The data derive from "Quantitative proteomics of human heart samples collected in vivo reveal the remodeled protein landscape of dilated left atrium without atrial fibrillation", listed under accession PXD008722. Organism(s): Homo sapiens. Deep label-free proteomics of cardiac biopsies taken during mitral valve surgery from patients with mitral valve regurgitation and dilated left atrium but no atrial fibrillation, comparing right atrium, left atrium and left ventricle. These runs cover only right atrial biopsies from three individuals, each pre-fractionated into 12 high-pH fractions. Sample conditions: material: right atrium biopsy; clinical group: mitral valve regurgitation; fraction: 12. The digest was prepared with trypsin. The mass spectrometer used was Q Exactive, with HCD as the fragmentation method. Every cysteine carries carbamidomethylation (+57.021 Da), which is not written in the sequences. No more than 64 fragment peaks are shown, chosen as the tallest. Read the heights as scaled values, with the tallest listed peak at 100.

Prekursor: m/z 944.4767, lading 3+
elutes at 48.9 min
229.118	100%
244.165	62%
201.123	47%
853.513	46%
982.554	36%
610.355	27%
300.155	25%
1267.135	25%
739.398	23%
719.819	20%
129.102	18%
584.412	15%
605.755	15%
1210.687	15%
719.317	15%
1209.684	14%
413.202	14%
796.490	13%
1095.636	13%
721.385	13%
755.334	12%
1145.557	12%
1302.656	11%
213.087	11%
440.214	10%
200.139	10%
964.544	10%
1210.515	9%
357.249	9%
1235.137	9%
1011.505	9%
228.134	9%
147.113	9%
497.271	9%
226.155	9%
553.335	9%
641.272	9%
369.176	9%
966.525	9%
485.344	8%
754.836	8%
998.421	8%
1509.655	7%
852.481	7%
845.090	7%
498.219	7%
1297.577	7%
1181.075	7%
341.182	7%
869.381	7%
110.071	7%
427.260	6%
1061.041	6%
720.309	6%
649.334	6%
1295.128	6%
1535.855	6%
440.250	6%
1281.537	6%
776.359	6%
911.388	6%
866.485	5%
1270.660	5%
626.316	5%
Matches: {"VEAPSLDVHM(+15.99)DSPDINIEGPDVKIPK": 0.99}
Modifications: oxidation on M10 | Chemical formula: C123H199N31O43S | Error: +0.8 ppm | Intensity explained: 64% | Cleavages seen: 14 of 25 | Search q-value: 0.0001 | From protein: Neuroblast differentiation-associated protein AHNAK (AHNAK, Q09666) | Location: 4949-4974 | Organism: Homo sapiens | Observed mass: 2830.408 Da | Residues the ladder does not order: V1-E2, P4-S12, P13-D14, P20-D21
Identified fragments: 110.07 -> imm(H) | 129.10 -> y1-18 | 147.11 -> y1 | 200.14 -> internal IN-28 | 201.12 -> a2 | 213.09 -> internal PD | 226.16 -> y2-18 | 228.13 -> internal IN | 229.12 -> b2 | 244.17 -> y2 | 300.16 -> b3 | 357.25 -> y3 | 369.18 -> internal GPDV | 413.20 -> internal PSLD | 427.26 -> y8^2+ | 440.21 -> internal PDIN | 440.25 -> internal PDVK | 485.34 -> y4 | 553.34 -> internal PDVKI | 584.41 -> y5 | 649.33 -> internal PSLDVH | 755.33 -> b14^2+ | 796.49 -> y7 | 853.51 -> y8 | 964.54 -> y9-18 | 982.55 -> y9 | 1095.64 -> y10 | 1209.68 -> y11 | 1210.69 -> y11 13C | 1297.58 -> b12 | 1509.66 -> b14